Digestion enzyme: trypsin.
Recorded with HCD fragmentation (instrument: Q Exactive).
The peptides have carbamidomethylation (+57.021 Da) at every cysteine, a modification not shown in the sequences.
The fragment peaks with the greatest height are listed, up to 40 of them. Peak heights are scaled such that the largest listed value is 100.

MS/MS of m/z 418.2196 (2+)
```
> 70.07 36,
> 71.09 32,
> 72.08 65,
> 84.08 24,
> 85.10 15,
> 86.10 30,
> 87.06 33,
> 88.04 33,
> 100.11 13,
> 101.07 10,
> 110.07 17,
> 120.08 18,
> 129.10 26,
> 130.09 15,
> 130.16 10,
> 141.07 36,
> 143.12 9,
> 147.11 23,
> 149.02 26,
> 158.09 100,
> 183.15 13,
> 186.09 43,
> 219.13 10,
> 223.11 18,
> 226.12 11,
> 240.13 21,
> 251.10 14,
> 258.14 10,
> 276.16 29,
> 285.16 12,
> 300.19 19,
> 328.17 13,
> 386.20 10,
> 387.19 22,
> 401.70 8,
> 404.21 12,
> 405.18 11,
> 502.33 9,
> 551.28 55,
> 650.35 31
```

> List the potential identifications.
NAVFQEK
Posterior probability: 99%

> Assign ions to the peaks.
immonium V at 72.08 | immonium K-NH3 at 84.08 | a1+ at 87.06 | immonium Q at 101.07 | immonium F at 120.08 | y1-H2O+ at 129.10 | y1-NH3+ at 130.09 | y1+ at 147.11 | a2+ at 158.09 | b2+ at 186.09 | y2-H2O+ at 258.14 | y2+ at 276.16 | b3+ at 285.16 | y3-H2O+ at 386.20 | y3-NH3+ at 387.19 | y3+ at 404.21 | internal FQE at 405.18 | y4+ at 551.28 | y5+ at 650.35

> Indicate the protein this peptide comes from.
Uncharacterized protein AT4g34150 (At4g34150, O49490, Arabidopsis thaliana), residues 77 to 83.